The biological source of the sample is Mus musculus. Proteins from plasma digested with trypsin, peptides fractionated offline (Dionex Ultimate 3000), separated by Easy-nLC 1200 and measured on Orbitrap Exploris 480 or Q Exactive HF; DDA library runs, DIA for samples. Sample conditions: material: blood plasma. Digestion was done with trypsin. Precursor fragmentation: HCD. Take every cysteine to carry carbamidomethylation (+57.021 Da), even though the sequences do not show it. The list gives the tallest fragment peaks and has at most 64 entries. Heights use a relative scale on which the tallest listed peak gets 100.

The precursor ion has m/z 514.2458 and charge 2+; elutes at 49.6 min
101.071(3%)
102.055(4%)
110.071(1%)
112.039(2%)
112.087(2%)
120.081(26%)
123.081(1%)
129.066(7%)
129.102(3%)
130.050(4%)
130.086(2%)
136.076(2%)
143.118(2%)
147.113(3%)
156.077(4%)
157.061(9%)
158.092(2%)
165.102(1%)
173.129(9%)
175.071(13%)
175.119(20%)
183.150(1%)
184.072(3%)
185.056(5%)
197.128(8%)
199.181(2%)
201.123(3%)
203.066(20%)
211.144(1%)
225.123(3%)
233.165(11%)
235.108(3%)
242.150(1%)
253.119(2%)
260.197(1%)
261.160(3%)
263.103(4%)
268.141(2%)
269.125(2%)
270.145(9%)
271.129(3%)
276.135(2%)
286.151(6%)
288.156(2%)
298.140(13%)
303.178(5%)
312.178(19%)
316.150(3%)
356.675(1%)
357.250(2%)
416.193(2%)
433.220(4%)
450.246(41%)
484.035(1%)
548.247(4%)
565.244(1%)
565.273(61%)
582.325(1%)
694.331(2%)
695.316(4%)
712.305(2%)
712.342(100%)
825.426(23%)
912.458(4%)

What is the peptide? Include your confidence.
N[Deamidated]SLFDFQR
Est. probability: 99%
Other possibilities: none found

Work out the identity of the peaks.
175.119 -> y1, 303.178 -> y2, 450.246 -> y3, 565.273 -> y4, 712.342 -> y5, 356.675 -> y5^2, 825.426 -> y6, 912.458 -> y7, 203.066 -> b2, 316.150 -> b3, 158.092 -> y1-17, 286.151 -> y2-17, 433.220 -> y3-17, 548.247 -> y4-17, 694.331 -> y5-18, 695.316 -> y5-17, 185.056 -> b2-18, 298.140 -> b3-18, 175.071 -> a2, 288.156 -> a3, 173.129 -> int(SL-28), 201.123 -> int(SL), 233.165 -> int(LF-28), 235.108 -> int(FD-28), 261.160 -> int(LF), 263.103 -> int(FD), 276.135 -> int(FQ), 101.071 -> imm. Q, 112.087 -> imm. R-17, 120.081 -> imm. F

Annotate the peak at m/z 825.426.
The signal at m/z 825.426 corresponds to y6, namely the last 6 residues (LFDFQR), charge 1+.